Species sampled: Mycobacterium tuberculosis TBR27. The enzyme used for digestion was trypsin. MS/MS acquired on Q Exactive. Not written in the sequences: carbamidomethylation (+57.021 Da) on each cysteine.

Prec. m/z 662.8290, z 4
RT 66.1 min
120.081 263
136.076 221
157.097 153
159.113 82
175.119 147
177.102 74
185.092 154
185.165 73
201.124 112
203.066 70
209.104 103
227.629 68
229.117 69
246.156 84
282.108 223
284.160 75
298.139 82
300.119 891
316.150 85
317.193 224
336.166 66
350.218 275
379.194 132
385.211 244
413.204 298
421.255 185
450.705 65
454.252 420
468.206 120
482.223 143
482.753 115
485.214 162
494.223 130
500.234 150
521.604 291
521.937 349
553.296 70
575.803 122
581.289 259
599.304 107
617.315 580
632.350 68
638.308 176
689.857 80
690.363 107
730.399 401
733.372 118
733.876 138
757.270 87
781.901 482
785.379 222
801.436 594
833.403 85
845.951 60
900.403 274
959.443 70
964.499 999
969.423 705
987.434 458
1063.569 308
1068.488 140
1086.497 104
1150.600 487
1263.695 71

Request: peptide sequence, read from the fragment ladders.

Precursor m/z = 662.8290, charge = 4+, neutral mass = 2647.287 Da.

y ladder (C-terminus first), start = water + proton (19.018):
y1 175.119: +156.101 = R
y2 246.156: +71.037 = A
y3 317.193: +71.037 = A
y4 454.252: +137.059 = H
y5 617.315: +163.063 = Y
y6 730.399: +113.084 = L/I
y7 801.436: +71.037 = A
y8 964.499: +163.063 = Y
y9 1063.569: +99.070 = V
y10 1150.600: +87.031 = S
y11 1263.695: +113.095 = L/I
The whole peptide (MH+) lies 1384.60 above the last y ion, matching unidentified residues

b-ion series, N-terminus onward, starting at 1.007 (a proton):
b? 350.218: +349.211 = unidentified residues
b? 421.255: +71.037 = A
b? 581.289: +160.034 = C(+57.02)
b? 638.308: +57.019 = G
b? 785.379: +147.071 = F
b? 900.403: +115.024 = D
b? 987.434: +87.031 = S
b? 1086.497: +99.063 = V

Given the precursor mass, the b ion at 1086.497 and the y ion at 1263.695 break bonds that are 299.11 apart: unidentified residues

Sequence with mass gaps: [349.211 Da]ACGFDSV[299.11 Da]LSVYALYHAAR. Any L could be I.

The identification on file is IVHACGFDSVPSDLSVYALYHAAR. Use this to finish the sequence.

349.211 Da is IVH, whose residues add up to 349.211.
299.11 Da is PSD, whose residues add up to 299.112.
Its calculated mass is 2647.285 Da, and the precursor gives 2647.287.

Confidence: 99%
Interpreted peaks:
964.50 → y8
300.12 → internal PSD
969.42 → b9-H2O
801.44 → y7
617.32 → y5
1150.60 → y10
781.90 → y14(2+)
987.43 → b9
454.25 → y4
730.40 → y6
521.94 → y14(3+)+i
1063.57 → y9
413.20 → internal PSDL
521.60 → y14(3+)
350.22 → b3
900.40 → b8
120.08 → Imm-F
581.29 → b5
317.19 → y3
282.11 → internal PSD-H2O
785.38 → b7
136.08 → Imm-Y
421.26 → b4
638.31 → b6
485.21 → b9-H2O(2+)
185.09 → internal PS
157.10 → internal PS-CO
500.23 → internal PSDLS
175.12 → y1
1068.49 → b10-H2O
733.88 → y13(2+)+i
494.22 → b9(2+)
575.80 → y10(2+)
468.21 → internal VHAC
733.37 → y13(2+)
482.75 → y8(2+)
201.12 → internal LS
690.36 → y12(2+)+i
599.30 → internal PSDLSV
1086.50 → b10
209.10 → internal HA
316.15 → internal SDL
246.16 → y2
298.14 → internal SDL-H2O
689.86 → y12(2+)
284.16 → internal SVP
185.17 → a2
1263.70 → y11
203.07 → internal DS
959.44 → a9
553.30 → a5
229.12 → internal DL
632.35 → y11(2+)
227.63 → y4(2+)
450.71 → b8(2+)